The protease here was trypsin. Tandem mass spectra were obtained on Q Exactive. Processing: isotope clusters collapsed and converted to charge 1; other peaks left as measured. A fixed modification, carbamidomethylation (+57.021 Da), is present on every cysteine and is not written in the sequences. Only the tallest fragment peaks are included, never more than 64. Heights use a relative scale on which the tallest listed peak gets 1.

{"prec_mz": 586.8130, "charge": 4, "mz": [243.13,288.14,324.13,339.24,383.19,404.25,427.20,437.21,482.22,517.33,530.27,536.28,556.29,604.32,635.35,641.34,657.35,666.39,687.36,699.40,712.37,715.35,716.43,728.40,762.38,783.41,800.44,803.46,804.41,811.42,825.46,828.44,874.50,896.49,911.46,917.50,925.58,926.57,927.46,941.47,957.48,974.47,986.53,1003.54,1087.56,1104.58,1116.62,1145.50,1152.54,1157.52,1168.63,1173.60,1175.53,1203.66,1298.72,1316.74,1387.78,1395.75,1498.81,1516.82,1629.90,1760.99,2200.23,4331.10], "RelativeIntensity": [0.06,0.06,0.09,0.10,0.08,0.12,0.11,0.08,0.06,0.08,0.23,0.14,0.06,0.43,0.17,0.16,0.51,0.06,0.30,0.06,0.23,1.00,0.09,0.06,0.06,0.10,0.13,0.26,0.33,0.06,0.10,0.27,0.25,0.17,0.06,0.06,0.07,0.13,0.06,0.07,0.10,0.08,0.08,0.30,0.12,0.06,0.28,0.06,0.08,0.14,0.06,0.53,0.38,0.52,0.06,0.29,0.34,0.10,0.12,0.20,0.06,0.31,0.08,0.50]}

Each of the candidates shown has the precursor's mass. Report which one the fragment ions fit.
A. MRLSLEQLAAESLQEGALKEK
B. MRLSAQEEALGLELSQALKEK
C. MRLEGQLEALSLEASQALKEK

MRLEGQLEALSLEASQALKEK (C).

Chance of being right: 99%
Explained peaks: 404.25 is y3 | 517.33 is y4 | 716.43 is y6 | 803.46 is y7 | 874.50 is y8 | 1003.54 is y9 | 1116.62 is y10 | 1203.66 is y11 | 1316.74 is y12 | 1387.78 is y13 | 1516.82 is y14 | 1629.90 is y15 | 288.14 is b2 | 530.27 is b4 | 715.35 is b6 | 828.44 is b7 | 957.48 is b8 | 699.40 is y6-NH3 | 1498.81 is y14-H2O | 811.42 is b7-NH3 | 687.36 is a6 | 800.44 is a7 | 243.13 is LE internal